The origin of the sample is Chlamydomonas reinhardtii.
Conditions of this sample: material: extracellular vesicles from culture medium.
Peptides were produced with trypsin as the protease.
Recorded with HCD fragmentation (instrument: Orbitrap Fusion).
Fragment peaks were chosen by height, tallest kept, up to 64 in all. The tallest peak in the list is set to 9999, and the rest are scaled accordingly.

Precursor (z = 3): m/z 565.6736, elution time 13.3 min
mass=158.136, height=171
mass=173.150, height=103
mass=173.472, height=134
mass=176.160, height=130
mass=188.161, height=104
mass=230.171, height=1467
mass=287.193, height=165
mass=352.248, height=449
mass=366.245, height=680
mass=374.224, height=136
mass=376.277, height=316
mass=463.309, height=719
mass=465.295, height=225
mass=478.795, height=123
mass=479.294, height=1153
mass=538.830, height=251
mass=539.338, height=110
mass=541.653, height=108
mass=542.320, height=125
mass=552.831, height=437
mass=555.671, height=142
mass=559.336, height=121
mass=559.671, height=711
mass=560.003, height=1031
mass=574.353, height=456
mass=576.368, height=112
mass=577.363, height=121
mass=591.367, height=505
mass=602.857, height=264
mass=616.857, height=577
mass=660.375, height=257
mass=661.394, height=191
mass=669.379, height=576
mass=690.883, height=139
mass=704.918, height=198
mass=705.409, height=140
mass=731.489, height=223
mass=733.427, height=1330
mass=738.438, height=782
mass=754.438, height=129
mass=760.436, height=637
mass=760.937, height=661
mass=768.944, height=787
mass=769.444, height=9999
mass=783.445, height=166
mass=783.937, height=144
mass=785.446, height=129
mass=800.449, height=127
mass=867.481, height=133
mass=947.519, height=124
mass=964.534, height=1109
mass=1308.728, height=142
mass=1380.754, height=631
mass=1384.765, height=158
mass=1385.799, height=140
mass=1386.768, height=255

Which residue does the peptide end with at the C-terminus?
Lysine, written K.

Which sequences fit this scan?
[+229.1629]-GSK[+229.1629]PEFQSK[+229.1629] 99%

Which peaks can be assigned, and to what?
y1 = 376.277; y2 = 463.309; y3 = 591.367; y4 = 738.438; y5 = 867.481; y6 = 964.534; y7++ = 661.394; y8++ = 704.918; b1 = 287.193; b2 = 374.224; b3 = 731.489; b3++ = 366.245; b5++ = 479.294; b6++ = 552.831; b7++ = 616.857; b8++ = 660.375; prec-H2O+++ = 559.671; prec-NH3+++ = 560.003; intact tag = 230.171

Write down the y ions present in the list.
y1, y2, y3, y4, y5, y6, y7 and y8.

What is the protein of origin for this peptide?
Small ribosomal subunit protein eS19 (CHLRE_02g106600v5, A8I403), residues 90 to 98.

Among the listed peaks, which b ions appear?
b1, b2, b3, b5, b6, b7 and b8.

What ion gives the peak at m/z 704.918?
m/z 704.918, ion y8++, the last 8 residues (SKPEFQSK), charge 2+.